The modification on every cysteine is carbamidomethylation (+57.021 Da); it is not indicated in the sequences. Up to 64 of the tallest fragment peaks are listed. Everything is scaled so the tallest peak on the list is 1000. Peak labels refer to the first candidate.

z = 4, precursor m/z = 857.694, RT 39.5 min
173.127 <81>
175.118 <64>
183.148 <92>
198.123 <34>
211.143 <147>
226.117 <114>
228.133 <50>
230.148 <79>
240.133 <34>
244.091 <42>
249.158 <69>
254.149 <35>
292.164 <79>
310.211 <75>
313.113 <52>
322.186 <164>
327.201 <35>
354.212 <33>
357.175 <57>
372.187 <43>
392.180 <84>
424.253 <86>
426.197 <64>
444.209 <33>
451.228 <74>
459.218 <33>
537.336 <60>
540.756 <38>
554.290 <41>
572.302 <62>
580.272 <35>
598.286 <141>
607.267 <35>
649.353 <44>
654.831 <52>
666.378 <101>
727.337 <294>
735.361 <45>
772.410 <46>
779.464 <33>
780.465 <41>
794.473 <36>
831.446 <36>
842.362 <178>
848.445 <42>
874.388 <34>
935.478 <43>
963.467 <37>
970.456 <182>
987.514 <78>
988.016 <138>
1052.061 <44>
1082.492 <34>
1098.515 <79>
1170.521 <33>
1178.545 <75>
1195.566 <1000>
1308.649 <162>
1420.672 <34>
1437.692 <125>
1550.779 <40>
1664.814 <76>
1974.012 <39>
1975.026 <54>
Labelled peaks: 175.118 is y(1) +R, 322.186 is y(2) +F, 451.228 is y(3) +E, 226.117 is y(3)^2, 580.272 is y(4) +E, 727.337 is y(5) +F, 842.362 is y(6) +D, 970.456 is y(7) +K, 1098.515 is y(8) +Q, 1195.566 is y(9) +P, 598.286 is y(9)^2, 1308.649 is y(10) +I, 654.831 is y(10)^2, 1437.692 is y(11) +E, 1550.779 is y(12) +L, 1664.814 is y(13) +N, 1974.012 is y(16) +PLV, 987.514 is y(16)^2, 572.302 is b(6), 772.410 is b(8) +SI, 935.478 is b(9) +Y, 540.756 is y(8)-H2O^2, 1178.545 is y(9)-NH3, 1420.672 is y(11)-NH3, 554.290 is b(6)-H2O, 173.127 is a(2), 183.148 is int PL-CO, 211.143 is int PL, 228.133 is int NL, 230.148 is int TK, 244.091 is int N(deam)GA, 292.164 is int YK, 310.211 is int PLV, 327.201 is int LVN, 354.212 is int PQK, 357.175 is int NLE, 372.187 is int QKD, 392.180 is int YID, 424.253 is int PLVN, 537.336 is int PLVNL, 666.378 is int PLVNLE, 988.016 is y(16)^2 M+1, 1975.026 is y(16) M+1
Peptide call: VTKN(deam)GASIYIDYKPLVNLEIPQKDFEEFR
Confidence: very likely
Modifications: deamidation on N4; Intensity explained: 84%; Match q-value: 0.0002; From protein: DUF3857 domain-containing protein (Fjoh_1568, A5FJM6); Protein positions: 610-638; Measured neutral mass: 3426.747 Da; Stretches of unproven order: V1-A6, S7-I8, I10-K13, P14-V16

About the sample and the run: Species sampled: Flavobacterium johnsoniae UW101. Sample details: strain: UW101; material: soluble fraction; extract: SDS-PAGE gel bands, trypsin digest. The enzyme used for digestion was trypsin. Instrument: Orbitrap Fusion Lumos.